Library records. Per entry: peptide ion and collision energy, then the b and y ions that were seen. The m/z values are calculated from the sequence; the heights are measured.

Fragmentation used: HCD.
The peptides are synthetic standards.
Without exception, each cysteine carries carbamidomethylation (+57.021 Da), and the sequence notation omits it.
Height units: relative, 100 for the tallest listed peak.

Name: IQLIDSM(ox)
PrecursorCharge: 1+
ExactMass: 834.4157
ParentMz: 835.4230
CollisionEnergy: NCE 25
masses: [355.23, 166.05, 242.15, 670.38, 468.32, 583.34, 594.28, 481.20, 368.11]
heights: [100, 89, 89, 77, 65, 52, 49, 44, 18]
assignment: ["b3", "y1", "b2", "b6", "b4", "b5", "y5", "y4", "y3"]

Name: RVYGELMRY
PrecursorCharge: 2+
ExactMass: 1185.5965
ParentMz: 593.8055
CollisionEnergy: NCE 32
masses: [605.30, 503.27, 718.39, 931.43, 849.43, 582.31, 1030.50, 768.37, 182.08, 419.24, 256.18, 338.18, 476.26, 469.22, 711.35, 359.70, 303.16, 425.22, 466.22]
heights: [100, 99, 73, 49, 46, 43, 37, 30, 25, 20, 10, 9, 8, 6, 4, 2, 1, 1, 1]
assignment: ["b5", "b8^2", "b6", "y7", "b7", "y4", "y8", "y6", "y1", "b3", "b2", "y2", "b4", "y3", "y5", "b6^2", "b5^2", "b7^2", "y7^2"]

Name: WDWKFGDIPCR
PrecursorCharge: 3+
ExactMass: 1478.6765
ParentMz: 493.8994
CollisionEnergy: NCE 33
masses: [432.20, 864.40, 545.29, 717.33, 216.60, 175.12, 496.75, 335.15, 660.31, 302.11, 589.79, 935.40, 647.31, 992.50, 616.29]
heights: [100, 34, 28, 25, 22, 16, 12, 9, 7, 6, 5, 5, 4, 4, 1]
assignment: ["y3", "y7", "y4", "y6", "y3^2", "y1", "y8^2", "y2", "y5", "b2", "y9^2", "b7", "y10^2", "y8", "b4"]

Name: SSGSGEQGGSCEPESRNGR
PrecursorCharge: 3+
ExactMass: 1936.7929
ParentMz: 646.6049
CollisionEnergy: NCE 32
masses: [653.28, 717.31, 810.34, 882.37, 624.77, 853.86, 781.83, 408.21, 175.07, 596.26, 552.75, 589.32, 319.12, 815.41, 232.09, 925.89, 295.16, 472.73, 346.18]
heights: [100, 61, 54, 50, 23, 23, 20, 17, 11, 7, 6, 6, 5, 5, 4, 4, 3, 3, 2]
assignment: ["y12^2", "y13^2", "y15^2", "y17^2", "y11^2", "y16^2", "y14^2", "y7^2", "b2", "y10^2", "y9^2", "y5", "b4", "y7", "b3", "y18^2", "y5^2", "y8^2", "y3"]

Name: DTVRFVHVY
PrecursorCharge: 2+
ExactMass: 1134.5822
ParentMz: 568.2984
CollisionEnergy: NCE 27
masses: [428.23, 477.76, 855.45, 718.39, 281.15, 418.21, 510.78, 182.08, 619.32]
heights: [100, 37, 31, 20, 13, 5, 5, 3, 1]
assignment: ["b7^2", "b8^2", "b7", "b6", "y2", "y3", "y8^2", "y1", "b5"]

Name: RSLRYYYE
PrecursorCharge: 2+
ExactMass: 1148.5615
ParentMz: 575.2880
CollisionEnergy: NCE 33
masses: [311.12, 993.47, 257.17, 501.76, 148.06, 420.23, 906.44, 338.70, 357.22, 793.35, 244.14, 513.33, 839.45, 474.19, 637.25, 676.39]
heights: [100, 84, 75, 60, 49, 37, 30, 23, 19, 11, 7, 7, 7, 4, 4, 2]
assignment: ["y2", "y7", "b4^2", "b7^2", "y1", "b6^2", "y6", "b5^2", "b3", "y5", "b2", "b4", "b6", "y3", "y4", "b5"]

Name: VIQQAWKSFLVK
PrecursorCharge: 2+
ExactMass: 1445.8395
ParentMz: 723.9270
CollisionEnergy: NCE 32
masses: [978.58, 147.11, 907.54, 1106.64, 593.37, 213.16, 246.18, 1234.69, 617.85, 341.22, 721.46, 674.39, 540.31, 1088.59, 359.27, 469.28, 726.39, 1201.67, 506.33, 941.52, 553.82, 1300.74, 454.27, 471.26, 489.79, 854.49]
heights: [100, 90, 77, 67, 64, 62, 62, 59, 57, 56, 51, 46, 41, 38, 23, 21, 20, 18, 15, 15, 11, 7, 3, 3, 3, 3]
assignment: ["y8", "y1", "y7", "y9", "y5", "b2", "y2", "y10", "y10^2", "b3", "y6", "y11^2", "b5", "b9", "y3", "b4", "b6", "b10", "y4", "b8", "y9^2", "b11", "y7^2", "b8^2", "y8^2", "b7"]

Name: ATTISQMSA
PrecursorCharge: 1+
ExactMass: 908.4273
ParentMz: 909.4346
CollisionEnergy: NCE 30
masses: [274.14, 387.22, 308.13, 177.09, 436.19, 474.26, 733.35, 602.31, 523.22]
heights: [100, 83, 79, 69, 66, 62, 59, 38, 28]
assignment: ["b3", "b4", "y3", "y2", "y4", "b5", "b7", "b6", "y5"]

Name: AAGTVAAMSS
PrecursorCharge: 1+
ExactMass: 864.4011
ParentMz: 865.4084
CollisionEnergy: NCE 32
masses: [471.26, 400.22, 301.15, 542.29, 143.08, 193.08, 200.10, 324.12, 466.20, 565.27, 673.33]
heights: [100, 94, 92, 83, 25, 25, 22, 19, 14, 11, 11]
assignment: ["b6", "b5", "b4", "b7", "b2", "y2", "b3", "y3", "y5", "y6", "b8"]

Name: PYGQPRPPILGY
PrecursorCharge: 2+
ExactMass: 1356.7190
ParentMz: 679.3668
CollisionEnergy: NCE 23
masses: [912.53, 560.32, 446.20, 1097.61, 588.83, 261.12, 659.38, 699.36, 1006.55, 503.78, 239.10, 1119.63, 1260.67, 352.19, 182.08, 318.14, 1176.65, 1040.59, 630.84, 543.26, 796.41, 815.48]
heights: [100, 71, 64, 59, 34, 31, 23, 23, 23, 19, 17, 17, 15, 14, 10, 9, 7, 6, 4, 2, 2, 2]
assignment: ["y8", "b10^2", "b4", "y10", "b11^2", "b2", "y6", "b6", "b9", "b9^2", "y2", "b10", "y11", "y3", "y1", "b3", "b11", "y9", "y11^2", "b5", "b7", "y7"]

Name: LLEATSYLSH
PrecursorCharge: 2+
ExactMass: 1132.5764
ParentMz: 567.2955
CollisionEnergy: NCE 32
masses: [156.08, 907.42, 243.11, 227.18, 778.37, 707.34, 356.19, 606.29, 519.26, 1020.50]
heights: [100, 63, 52, 46, 34, 23, 22, 21, 14, 8]
assignment: ["y1", "y8", "y2", "b2", "y7", "y6", "y3", "y5", "y4", "y9"]

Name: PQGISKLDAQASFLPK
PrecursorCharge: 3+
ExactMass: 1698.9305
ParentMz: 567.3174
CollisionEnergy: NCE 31
masses: [244.17, 147.11, 226.12, 737.92, 790.45, 662.39, 801.95, 396.22, 591.35, 976.51, 283.14, 420.23, 652.86, 598.82, 611.35, 861.48, 1089.59, 483.26, 609.35, 395.73, 455.75, 519.78, 555.30, 728.89, 362.72, 709.41, 910.50, 724.44, 839.46, 306.18, 1304.72]
heights: [100, 37, 33, 29, 18, 15, 13, 12, 11, 10, 9, 9, 9, 7, 7, 7, 6, 5, 5, 4, 4, 4, 4, 4, 3, 3, 3, 2, 2, 1, 1]
assignment: ["y2", "y1", "b2", "y14^2", "y7", "y6", "y15^2", "b4", "y5", "y9", "b3", "b8^2", "y12^2", "b12^2", "b6", "y8", "y10", "b5", "y11^2", "y7^2", "b9^2", "b10^2", "b11^2", "b14^2", "b7^2", "y13^2", "b9", "b7", "b8", "b6^2", "y12"]